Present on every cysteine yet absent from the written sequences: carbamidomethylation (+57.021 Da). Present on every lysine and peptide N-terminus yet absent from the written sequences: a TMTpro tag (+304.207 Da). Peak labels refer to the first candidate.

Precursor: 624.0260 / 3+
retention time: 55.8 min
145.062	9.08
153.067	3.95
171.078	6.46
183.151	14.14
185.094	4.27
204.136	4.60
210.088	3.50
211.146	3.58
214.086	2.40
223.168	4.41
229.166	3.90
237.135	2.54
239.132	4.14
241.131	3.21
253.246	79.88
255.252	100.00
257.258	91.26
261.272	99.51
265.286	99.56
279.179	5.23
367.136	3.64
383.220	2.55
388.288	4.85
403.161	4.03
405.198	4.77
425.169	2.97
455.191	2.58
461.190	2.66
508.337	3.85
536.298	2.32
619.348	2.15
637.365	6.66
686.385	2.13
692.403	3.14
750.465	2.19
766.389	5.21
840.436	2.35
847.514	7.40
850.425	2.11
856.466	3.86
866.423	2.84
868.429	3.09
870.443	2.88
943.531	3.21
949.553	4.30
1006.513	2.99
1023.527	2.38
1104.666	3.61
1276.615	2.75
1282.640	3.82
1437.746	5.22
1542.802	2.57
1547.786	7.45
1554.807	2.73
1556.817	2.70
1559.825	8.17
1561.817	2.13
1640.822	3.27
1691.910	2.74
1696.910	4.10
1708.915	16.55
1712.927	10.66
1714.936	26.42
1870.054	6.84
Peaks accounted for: {"y2": 508.337, "b3": 536.298, "y4": 750.465, "b5": 766.389, "y5": 847.514, "b7-NH3": 1006.513, "b7": 1023.527, "y7": 1104.666, "parent": 1870.054}
Assignment: SGSTETRPLEGK
Estimated confidence: 90%
Modified residues: only the fixed ones
Molecular formula: C67[13C]14H138N18[15N]4O27
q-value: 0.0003
Source protein: Lupus La protein homolog (Ssb, G3GU92)
Residues: 217-228
Neutral mass: 1869.056 Da

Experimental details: The sample material stems from Cricetulus griseus. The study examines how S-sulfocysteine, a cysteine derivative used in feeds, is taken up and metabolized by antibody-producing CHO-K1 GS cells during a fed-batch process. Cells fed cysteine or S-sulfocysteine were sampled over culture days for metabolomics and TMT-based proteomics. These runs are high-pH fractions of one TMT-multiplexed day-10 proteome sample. Digestion: trypsin. Instrument used: timsTOF Pro.